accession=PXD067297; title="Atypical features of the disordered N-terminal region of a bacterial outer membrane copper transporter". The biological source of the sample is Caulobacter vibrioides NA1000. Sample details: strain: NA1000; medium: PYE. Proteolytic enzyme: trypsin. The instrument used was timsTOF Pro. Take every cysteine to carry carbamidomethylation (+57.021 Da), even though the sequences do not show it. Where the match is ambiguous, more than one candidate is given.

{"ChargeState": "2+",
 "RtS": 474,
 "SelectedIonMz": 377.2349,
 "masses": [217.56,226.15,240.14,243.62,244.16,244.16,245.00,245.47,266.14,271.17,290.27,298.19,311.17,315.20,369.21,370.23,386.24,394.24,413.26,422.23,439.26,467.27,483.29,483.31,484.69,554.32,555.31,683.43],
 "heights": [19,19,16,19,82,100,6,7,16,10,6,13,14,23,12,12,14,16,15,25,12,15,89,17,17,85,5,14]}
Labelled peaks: 244.16 [y2], 315.20 [y3], 386.24 [y4], 483.29 [y5], 554.32 [y6], 271.17 [b3], 439.26 [b5], 369.21 [y4-NH3], 422.23 [b5-NH3], 311.17 [int APAA]
Suggested sequence: AKAPAAPK, confident
Modifications: none | Molecular formula: C34H60N10O9 | Monoisotopic mass: 752.4545 Da | Error: +1.0 ppm | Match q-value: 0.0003 | Protein match: Esterase lipase family protein FzeB (fzeB, A0A0H3CDE1) | Order not fixed by the main ion series: A1-K2, P7-K8